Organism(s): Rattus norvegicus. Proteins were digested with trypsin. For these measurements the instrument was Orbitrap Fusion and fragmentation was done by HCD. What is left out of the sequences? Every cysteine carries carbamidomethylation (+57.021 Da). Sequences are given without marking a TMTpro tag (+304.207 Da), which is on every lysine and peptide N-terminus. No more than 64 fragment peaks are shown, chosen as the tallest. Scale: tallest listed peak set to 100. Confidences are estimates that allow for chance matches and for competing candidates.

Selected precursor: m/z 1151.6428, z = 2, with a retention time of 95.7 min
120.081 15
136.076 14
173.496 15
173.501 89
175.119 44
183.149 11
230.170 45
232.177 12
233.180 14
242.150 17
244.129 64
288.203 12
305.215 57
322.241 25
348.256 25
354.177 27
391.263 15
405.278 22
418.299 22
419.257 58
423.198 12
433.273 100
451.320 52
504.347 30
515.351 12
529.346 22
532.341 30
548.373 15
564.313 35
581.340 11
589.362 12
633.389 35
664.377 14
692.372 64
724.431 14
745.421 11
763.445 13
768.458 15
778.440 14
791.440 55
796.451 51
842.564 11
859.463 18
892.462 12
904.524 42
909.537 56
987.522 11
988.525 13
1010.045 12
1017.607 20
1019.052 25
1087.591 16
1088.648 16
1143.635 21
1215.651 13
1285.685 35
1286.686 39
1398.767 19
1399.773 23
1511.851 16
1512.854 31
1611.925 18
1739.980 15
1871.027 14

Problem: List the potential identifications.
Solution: QMQVLLAQVQNSEQLLR (very high, 99%)

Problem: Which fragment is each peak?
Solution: 175.119: y1, 288.203: y2, 529.346: y4, 745.421: y6, 859.463: y7, 987.522: y8, 1285.685: y11, 1398.767: y12, 1511.851: y13, 433.273: b1, 564.313: b2, 692.372: b3, 791.440: b4, 904.524: b5, 1017.607: b6, 1088.648: b7, 405.278: a1, 664.377: a3, 763.445: a4, 305.215: whole tag, 988.525: y8+i, 1286.686: y11+i, 1399.773: y12+i

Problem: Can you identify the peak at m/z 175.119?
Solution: m/z 175.119 is due to y1, that is, the last residue (R), charge 1+.

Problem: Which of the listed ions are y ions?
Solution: y1, y2, y4, y6, y7, y8, y11, y12 and y13.

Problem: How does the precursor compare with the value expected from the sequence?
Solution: With a calculated m/z of 1151.6472, the error comes to -3.9 ppm.